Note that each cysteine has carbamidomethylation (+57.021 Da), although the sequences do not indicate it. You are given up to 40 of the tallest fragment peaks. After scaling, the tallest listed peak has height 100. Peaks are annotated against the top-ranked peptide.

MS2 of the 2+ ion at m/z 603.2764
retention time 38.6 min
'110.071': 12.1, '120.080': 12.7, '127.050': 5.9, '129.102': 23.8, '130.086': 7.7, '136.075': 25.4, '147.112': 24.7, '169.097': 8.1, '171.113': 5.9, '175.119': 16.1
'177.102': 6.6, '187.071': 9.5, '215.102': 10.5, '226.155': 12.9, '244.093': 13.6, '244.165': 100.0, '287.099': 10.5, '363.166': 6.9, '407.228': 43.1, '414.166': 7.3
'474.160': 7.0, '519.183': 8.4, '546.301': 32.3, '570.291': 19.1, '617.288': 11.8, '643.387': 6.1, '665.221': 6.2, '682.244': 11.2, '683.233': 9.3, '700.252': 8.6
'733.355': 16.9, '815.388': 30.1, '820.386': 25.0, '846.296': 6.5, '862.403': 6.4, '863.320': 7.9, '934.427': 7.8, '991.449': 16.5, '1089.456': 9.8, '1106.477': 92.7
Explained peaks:
  147.11 y1+
  244.17 y2+
  407.23 y3+
  570.29 y4+
  733.36 y5+
  820.39 y6+
  934.43 y7+
  991.45 y8+
  1106.48 y9+
  215.10 b2+
  129.10 y1-H2O+
  130.09 y1-NH3+
  226.16 y2-H2O+
  1089.46 y9-NH3+
  287.10 int N(deam)GN
  414.17 int SYY
  136.08 Imm-Y
What it could be:
#1 VN(deam)GNSYYYPK	0.99
Calculated mass: 1204.5401 Da
Intensity explained: 65%
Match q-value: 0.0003

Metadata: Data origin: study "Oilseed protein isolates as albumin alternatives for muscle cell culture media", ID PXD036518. The sample: organism: Brassica napus; material: rapeseed protein isolate; extract: alkaline extraction, acid precipitation, soluble at pH 7.2, ultrafiltration 3 kDa. For digestion, trypsin was used. Recorded with HCD fragmentation (instrument: Orbitrap Exploris 480).